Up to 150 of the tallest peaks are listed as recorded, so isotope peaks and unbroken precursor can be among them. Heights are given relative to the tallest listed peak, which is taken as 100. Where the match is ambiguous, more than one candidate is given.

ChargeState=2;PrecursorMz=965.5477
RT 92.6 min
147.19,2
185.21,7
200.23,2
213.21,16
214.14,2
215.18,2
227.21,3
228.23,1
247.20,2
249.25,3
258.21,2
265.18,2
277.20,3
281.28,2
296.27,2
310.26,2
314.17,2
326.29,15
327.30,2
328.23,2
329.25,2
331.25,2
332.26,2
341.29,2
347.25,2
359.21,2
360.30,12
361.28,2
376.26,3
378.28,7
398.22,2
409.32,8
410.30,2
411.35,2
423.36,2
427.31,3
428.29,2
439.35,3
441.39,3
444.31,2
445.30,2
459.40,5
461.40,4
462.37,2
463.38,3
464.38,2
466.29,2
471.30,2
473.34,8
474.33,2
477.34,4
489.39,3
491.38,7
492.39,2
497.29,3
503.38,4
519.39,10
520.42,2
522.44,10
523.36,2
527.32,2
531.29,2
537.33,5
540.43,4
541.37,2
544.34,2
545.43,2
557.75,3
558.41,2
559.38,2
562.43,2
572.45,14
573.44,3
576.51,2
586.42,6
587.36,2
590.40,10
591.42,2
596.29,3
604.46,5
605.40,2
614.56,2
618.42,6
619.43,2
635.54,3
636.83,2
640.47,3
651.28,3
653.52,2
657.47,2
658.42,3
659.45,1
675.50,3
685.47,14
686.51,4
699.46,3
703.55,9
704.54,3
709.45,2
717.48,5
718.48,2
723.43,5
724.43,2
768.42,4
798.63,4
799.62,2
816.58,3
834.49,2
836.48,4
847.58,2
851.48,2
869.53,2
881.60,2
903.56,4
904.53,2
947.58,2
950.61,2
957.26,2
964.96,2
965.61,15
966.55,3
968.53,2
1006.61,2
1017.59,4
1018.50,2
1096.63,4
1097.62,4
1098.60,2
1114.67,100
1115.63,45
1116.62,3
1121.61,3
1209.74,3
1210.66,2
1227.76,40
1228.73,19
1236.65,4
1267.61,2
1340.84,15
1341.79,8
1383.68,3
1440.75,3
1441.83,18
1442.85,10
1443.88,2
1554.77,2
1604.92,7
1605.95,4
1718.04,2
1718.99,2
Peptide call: LVLYTILPNGEVVGDTVK (confidence 99%)
Calculated mass: 1929.0823 Da | Precursor mass error: -0.7 ppm | Matched intensity: 59% | Backbone bonds with an ion: 13 of 17 | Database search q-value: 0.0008 | Observed mass: 1929.081 Da | Order not fixed by the main ion series: L1-V2, G10-E11, G14-D15, T16-V17
Fragment matches: {"1114.67": "y11", "1115.63": "y11 M+1", "1227.76": "y12", "1228.73": "y12 M+1", "1441.83": "y14", "213.21": "b2", "326.29": "b3", "1340.84": "y13", "685.47": "b6-H2O", "572.45": "b5-H2O", "1442.85": "y14 M+1", "590.40": "b5", "519.39": "y5", "703.55": "b6", "1341.79": "y13 M+1", "185.21": "a2", "1604.92": "y15", "618.42": "y6", "717.48": "y7", "1017.59": "y10", "1605.95": "y15 M+1", "903.56": "y9", "461.40": "a4", "1096.63": "y11-H2O", "798.63": "b7-H2O", "489.39": "b4", "704.54": "b6 M+1", "1209.74": "y12-H2O", "816.58": "b7", "675.50": "a6", "699.46": "y7-H2O", "347.25": "y3", "147.19": "y1", "445.30": "y4-NH3", "562.43": "a5", "591.42": "b5 M+1", "619.43": "y6 M+1", "444.31": "y4-H2O", "904.53": "y9 M+1", "520.42": "y5 M+1", "718.48": "y7 M+1", "1018.50": "y10 M+1", "799.62": "b7-H2O M+1"}

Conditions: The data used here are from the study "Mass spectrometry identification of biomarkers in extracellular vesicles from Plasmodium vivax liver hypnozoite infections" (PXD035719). Conditions of this sample: material: plasma extracellular vesicles. Protease used: trypsin. How were the spectra acquired? On Orbitrap Fusion Lumos, using HCD. The fragment scans are low resolution (about ±0.5 m/z).